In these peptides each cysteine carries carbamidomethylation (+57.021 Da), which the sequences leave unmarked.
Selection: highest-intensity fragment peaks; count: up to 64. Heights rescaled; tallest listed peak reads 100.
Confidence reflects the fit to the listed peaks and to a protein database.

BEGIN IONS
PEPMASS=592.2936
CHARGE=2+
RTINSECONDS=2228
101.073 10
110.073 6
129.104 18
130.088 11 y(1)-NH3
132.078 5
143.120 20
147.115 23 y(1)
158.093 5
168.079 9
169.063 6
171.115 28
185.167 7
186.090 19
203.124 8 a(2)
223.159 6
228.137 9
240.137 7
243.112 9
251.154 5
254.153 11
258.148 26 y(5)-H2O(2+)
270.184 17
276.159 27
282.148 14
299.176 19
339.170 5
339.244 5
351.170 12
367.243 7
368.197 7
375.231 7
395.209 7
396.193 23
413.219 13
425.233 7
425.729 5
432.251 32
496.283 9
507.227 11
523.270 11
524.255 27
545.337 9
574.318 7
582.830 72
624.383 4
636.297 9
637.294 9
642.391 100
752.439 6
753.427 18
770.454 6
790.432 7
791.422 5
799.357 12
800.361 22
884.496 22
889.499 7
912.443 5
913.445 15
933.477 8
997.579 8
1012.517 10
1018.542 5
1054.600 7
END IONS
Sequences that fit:
- MVEQYGDLTK: weak, 60%
- none of these: weak, 40%

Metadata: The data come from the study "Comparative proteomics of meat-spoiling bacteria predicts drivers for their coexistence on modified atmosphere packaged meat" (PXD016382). The sample was digested using trypsin. Note that the data were acquired on Q Exactive HF-X with HCD fragmentation.